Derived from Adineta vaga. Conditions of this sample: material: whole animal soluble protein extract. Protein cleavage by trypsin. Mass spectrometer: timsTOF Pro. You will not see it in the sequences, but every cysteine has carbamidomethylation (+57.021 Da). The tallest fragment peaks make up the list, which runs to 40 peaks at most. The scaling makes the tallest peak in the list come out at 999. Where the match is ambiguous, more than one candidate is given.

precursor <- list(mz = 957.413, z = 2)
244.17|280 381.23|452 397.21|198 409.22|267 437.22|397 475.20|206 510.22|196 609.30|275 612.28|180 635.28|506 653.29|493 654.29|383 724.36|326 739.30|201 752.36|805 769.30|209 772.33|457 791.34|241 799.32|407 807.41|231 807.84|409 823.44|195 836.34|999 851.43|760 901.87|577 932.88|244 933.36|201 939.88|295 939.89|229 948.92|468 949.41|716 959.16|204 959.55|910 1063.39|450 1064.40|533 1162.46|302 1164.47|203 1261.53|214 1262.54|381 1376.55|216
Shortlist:
  LEGHTDVVMCCACHPK - firm
PTMs: only the fixed ones; Bond coverage: 10 of 15; Measured neutral mass: 1912.811 Da
Ions assigned:
ion	m/z
y3	381.23
y5	612.28
y6	772.33
y8	1063.39
y9	1162.46
y10	1261.53
y11	1376.55
y12²⁺	739.30
y13²⁺	807.84
y14²⁺	836.34
b4	437.22
b6	653.29
b7	752.36
b8	851.43
y13-NH3²⁺	799.32
b6-H2O	635.28
a4	409.22
a7	724.36
y8 isotope	1064.40